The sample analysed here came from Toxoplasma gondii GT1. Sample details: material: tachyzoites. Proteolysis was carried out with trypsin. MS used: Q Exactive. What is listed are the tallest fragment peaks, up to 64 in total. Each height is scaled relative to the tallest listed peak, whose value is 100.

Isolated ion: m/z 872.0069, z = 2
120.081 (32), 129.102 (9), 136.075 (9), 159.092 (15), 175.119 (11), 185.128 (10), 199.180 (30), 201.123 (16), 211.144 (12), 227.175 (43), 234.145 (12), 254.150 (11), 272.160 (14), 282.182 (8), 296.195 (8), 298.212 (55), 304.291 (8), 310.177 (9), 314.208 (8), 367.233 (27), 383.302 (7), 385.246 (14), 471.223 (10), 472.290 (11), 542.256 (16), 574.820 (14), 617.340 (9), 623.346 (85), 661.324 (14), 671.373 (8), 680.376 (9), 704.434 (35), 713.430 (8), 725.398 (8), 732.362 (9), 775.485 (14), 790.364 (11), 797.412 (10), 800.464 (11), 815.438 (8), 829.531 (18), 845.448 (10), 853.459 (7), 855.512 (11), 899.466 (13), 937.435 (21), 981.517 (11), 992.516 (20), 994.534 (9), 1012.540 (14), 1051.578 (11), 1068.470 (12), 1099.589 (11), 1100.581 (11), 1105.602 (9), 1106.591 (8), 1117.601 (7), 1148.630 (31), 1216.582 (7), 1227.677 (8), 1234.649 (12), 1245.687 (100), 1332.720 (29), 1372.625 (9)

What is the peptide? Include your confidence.
LIALSPPFEAPFLLSK
ID confidence: high

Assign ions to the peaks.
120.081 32 F immonium
129.102 9 y1-H2O+
136.075 9 ?
159.092 15 ?
175.119 11 ?
185.128 10 internal IA
199.180 30 a2+
201.123 16 internal LS
211.144 12 ?
227.175 43 b2+
234.145 12 y2+
254.150 11 internal ALS-H2O
272.160 14 internal ALS
282.182 8 ?
296.195 8 internal LLS-H2O
298.212 55 b3+
304.291 8 ?
310.177 9 ?
314.208 8 internal LLS
367.233 27 ?
383.302 7 ?
385.246 14 internal IALS
471.223 10 internal PPFE
472.290 11 ?
542.256 16 ?
574.820 14 y10++
617.340 9 ?
623.346 85 y11++
661.324 14 ?
671.373 8 ?
680.376 9 ?
704.434 35 y6+
713.430 8 ?
725.398 8 ?
732.362 9 ?
775.485 14 ?
790.364 11 ?
797.412 10 ?
800.464 11 ?
815.438 8 ?
829.531 18 ?
845.448 10 ?
853.459 7 ?
855.512 11 ?
899.466 13 ?
937.435 21 ?
981.517 11 ?
992.516 20 ?
994.534 9 ?
1012.540 14 ?
1051.578 11 y9+
1068.470 12 ?
1099.589 11 ?
1100.581 11 ?
1105.602 9 ?
1106.591 8 ?
1117.601 7 ?
1148.630 31 y10+
1216.582 7 ?
1227.677 8 y11-H2O+
1234.649 12 ?
1245.687 100 y11+
1332.720 29 y12+
1372.625 9 ?

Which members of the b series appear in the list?
b2 and b3.

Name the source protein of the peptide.
WD domain, G-beta repeat-containing protein (TGGT1_214200, S7UR27), residues 232 to 247.

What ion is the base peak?
Identity of m/z 1245.687: y11+ - the last 11 residues (PPFEAPFLLSK), charge 1+.